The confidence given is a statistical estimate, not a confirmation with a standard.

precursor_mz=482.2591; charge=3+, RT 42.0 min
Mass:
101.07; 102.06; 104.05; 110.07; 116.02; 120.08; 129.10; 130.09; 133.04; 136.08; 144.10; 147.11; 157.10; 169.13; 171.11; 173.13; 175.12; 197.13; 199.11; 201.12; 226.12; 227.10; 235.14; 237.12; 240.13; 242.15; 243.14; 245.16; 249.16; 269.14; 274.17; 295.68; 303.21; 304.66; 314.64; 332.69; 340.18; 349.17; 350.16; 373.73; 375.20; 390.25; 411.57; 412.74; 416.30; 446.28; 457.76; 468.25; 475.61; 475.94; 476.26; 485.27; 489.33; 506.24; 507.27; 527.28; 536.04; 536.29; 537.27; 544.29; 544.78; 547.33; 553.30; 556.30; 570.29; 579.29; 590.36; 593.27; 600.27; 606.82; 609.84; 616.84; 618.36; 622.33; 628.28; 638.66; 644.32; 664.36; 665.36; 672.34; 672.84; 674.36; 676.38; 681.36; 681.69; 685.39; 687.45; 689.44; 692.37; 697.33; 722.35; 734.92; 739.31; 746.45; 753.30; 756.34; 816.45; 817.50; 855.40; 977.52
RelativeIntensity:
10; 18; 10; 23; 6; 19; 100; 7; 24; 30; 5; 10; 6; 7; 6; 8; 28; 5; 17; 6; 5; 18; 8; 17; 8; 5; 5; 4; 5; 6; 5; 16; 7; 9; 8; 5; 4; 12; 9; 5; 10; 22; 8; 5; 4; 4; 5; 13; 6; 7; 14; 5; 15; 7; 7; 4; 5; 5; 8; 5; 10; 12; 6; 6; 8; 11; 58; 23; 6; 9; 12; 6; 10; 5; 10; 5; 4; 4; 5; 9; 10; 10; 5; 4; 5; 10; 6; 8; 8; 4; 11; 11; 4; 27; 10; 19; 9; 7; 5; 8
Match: PELQC[+57.0215]AGVTVSKR (very high)
Mods: carbamidomethylation on C5 | Formula: C60H105N19O20S | Calculated monoisotopic mass: 1443.7504 Da | Share of listed intensity explained: 35% | Termini: one end was not made by the enzyme
Peaks accounted for:
immonium Q 101.07
immonium E 102.06
immonium C(cam) 133.04
y1 175.12
a2 199.11
b2 227.10
y4 2+ 245.16
y5 2+ 295.68
y2 303.21
b3 340.18
y7 2+ 373.73
y3 390.25
b4 468.25
y10-H2O 2+ 544.29
y10-NH3 2+ 544.78
y10 2+ 553.30
y5 590.36
y11 2+ 609.84
b5 628.28
y12-H2O 2+ 665.36
y12 2+ 674.36
y6 689.44
b7-NH3 739.31
y7 746.45
b7 756.34
b8 855.40
y9 977.52

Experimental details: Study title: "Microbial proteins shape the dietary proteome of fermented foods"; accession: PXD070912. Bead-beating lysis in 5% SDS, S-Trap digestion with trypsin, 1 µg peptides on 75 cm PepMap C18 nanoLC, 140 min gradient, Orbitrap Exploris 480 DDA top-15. Recorded for this sample: material: tempeh; extract: SDS lysate, S-Trap tryptic peptides. The peptides come from proteins digested with trypsin. Which instrument and fragmentation? Orbitrap Exploris 480 and HCD.